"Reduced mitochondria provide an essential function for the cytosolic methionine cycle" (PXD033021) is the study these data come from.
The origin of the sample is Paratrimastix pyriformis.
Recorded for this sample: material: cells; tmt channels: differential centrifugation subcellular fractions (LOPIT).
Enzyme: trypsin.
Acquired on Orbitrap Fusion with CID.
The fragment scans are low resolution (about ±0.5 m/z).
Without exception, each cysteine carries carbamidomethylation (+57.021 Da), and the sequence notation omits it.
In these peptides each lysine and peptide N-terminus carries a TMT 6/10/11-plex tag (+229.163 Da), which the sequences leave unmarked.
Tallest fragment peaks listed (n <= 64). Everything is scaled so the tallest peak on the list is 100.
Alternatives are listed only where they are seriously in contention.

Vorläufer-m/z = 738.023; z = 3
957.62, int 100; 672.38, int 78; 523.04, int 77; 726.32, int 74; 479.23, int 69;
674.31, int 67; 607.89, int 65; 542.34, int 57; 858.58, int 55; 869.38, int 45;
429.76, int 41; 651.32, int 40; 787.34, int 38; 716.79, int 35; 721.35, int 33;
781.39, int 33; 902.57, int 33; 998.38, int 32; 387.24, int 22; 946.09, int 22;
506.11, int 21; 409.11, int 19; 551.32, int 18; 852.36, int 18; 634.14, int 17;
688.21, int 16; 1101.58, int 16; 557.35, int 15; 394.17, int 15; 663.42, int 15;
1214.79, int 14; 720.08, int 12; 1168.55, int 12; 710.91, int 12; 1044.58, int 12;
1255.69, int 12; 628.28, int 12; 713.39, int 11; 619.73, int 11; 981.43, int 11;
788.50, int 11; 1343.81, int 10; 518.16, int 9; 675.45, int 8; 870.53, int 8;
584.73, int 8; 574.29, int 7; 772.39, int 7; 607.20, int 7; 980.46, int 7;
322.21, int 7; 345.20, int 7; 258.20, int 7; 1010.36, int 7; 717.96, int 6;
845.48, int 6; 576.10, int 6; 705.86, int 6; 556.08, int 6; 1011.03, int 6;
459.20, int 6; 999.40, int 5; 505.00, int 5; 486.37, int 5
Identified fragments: 322.21 -> y2+; 394.17 -> b7++; 409.11 -> y3+; 486.37 -> b3-NH3+; 506.11 -> y4-NH3+; 523.04 -> b10++ or y4+; 542.34 -> b11-H2O++; 551.32 -> b11++; 557.35 -> b4-NH3+; 574.29 -> b4+; 584.73 -> y10++; 607.89 -> b12++; 619.73 -> y11-NH3++ or y11-H2O++; 628.28 -> y11++; 634.14 -> y5-NH3+; 651.32 -> y5+; 663.42 -> b13-H2O++; 672.38 -> b13++; 688.21 -> b6+; 713.39 -> y13++; 772.39 -> b15-H2O++; 781.39 -> b15++; 787.34 -> b7+; 788.50 -> b7+ 13C; 845.48 -> b16++; 852.36 -> y7-NH3+; 858.58 -> b8+; 869.38 -> y7+; 870.53 -> y7+ 13C; 902.57 -> b17++; 946.09 -> b18++; 957.62 -> b9+; 980.46 -> y8-H2O+; 981.43 -> y8-NH3+; 998.38 -> y8+; 999.40 -> y8+ 13C; 1044.58 -> b10+; 1101.58 -> b11+; 1168.55 -> y10+; 1214.79 -> b12+; 1255.69 -> y11+; 1343.81 -> b13+
Sequence: ASN(deam)AGGVAVSGLEMSQNSM(ox)R
Conf.: 0.90
Modified residues: deamidation on N3 and oxidation on M19; Molecular formula: C85[13C]4H151N26[15N]O34S2; Calculated mass: 2211.0463 Da; Bond coverage: 13 of 19; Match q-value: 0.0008; Precursor neutral mass: 2211.047 Da